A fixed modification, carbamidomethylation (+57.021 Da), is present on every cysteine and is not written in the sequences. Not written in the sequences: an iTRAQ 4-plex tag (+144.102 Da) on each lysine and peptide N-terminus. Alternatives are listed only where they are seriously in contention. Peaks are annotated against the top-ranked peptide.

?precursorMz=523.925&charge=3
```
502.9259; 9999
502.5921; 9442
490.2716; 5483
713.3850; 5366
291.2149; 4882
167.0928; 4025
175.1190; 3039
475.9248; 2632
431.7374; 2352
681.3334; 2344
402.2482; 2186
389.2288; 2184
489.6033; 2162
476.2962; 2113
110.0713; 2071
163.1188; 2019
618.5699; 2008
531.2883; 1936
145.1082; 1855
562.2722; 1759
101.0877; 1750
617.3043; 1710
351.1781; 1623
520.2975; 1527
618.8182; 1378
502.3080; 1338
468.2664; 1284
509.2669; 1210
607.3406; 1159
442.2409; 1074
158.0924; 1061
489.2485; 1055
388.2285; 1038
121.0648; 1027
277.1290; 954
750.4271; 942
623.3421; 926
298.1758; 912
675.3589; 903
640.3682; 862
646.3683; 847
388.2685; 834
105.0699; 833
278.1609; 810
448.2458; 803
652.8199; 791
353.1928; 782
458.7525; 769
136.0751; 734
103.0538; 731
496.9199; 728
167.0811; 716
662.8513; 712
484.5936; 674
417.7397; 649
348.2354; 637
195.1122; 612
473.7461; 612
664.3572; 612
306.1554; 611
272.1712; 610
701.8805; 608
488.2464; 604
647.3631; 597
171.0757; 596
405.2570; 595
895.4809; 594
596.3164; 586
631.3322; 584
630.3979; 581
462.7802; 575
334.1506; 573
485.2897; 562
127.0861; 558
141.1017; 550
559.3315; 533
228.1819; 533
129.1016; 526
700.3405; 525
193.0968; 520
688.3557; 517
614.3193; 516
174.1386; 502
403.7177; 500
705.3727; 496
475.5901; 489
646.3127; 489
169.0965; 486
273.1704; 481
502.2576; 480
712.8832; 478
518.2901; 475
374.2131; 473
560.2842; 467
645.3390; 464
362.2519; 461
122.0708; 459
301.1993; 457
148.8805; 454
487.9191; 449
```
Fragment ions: 175.1190 [y1], 272.1712 [y2], 485.2897 [y4], 705.3727 [y6], 353.1928 [y6^2], 403.7177 [y7^2], 273.1704 [b2], 489.2485 [b4], 560.2842 [b5], 617.3043 [b6], 158.0924 [y1-17], 468.2664 [y4-17], 631.3322 [y5-17], 688.3557 [y6-17], 700.3405 [b7-64], 174.1386 [a1], 502.5921 [precursor-64^3], 136.0751 [imm Y], 145.1082 [intact tag], 502.9259 [precursor-64^3 13C]
Suggested sequence: GASQ[Deamidated]AGM[Oxidation]TGYGRPR
Confidence in the match: 0.75
Other candidates: none
Measured neutral mass: 1568.753 Da

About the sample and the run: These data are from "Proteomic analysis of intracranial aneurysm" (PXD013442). Species of origin: Homo sapiens. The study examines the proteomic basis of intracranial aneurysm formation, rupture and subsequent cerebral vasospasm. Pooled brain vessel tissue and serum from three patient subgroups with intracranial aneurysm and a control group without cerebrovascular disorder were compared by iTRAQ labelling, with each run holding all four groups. The sample: material: brain vessel tissue; groups in itraq mix: control and three intracranial aneurysm subgroups (pooled). Proteins were digested with trypsin. Setup: LTQ Orbitrap, HCD.